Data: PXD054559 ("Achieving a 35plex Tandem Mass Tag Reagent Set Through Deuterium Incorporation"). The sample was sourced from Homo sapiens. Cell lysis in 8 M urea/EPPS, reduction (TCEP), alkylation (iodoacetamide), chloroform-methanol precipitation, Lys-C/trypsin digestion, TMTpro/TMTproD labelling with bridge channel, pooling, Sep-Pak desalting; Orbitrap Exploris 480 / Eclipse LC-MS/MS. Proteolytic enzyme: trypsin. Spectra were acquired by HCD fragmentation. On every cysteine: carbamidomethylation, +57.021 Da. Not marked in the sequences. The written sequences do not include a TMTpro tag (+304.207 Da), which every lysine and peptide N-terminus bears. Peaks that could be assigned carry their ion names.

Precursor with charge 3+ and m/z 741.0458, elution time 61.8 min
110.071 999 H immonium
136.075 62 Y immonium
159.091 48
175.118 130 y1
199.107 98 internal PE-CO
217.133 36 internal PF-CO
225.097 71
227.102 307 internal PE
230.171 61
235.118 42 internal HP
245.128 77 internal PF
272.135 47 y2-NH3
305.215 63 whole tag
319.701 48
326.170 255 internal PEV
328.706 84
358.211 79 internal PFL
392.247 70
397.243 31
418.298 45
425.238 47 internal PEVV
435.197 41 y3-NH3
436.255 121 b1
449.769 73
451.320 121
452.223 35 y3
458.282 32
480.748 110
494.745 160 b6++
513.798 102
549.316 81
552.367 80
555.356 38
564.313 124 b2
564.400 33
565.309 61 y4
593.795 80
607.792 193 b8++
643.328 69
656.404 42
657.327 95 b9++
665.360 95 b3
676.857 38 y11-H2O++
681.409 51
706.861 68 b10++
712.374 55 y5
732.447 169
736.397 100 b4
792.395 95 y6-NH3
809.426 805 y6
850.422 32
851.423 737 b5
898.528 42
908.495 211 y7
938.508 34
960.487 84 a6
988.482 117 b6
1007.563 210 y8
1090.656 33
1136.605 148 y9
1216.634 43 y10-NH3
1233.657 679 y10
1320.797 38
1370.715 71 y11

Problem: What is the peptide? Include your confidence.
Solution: MQTADHPEVVPFLYNR (0.90)

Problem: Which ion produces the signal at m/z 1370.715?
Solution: Identity of m/z 1370.715: y11 - the last 11 residues (HPEVVPFLYNR), charge 1+.

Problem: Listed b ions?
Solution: b1, b2, b3, b4, b5, b6, b8, b9 and b10.

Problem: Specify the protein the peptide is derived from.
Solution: Death domain-associated protein 6 (DAXX, Q9UER7), residues 76 to 91.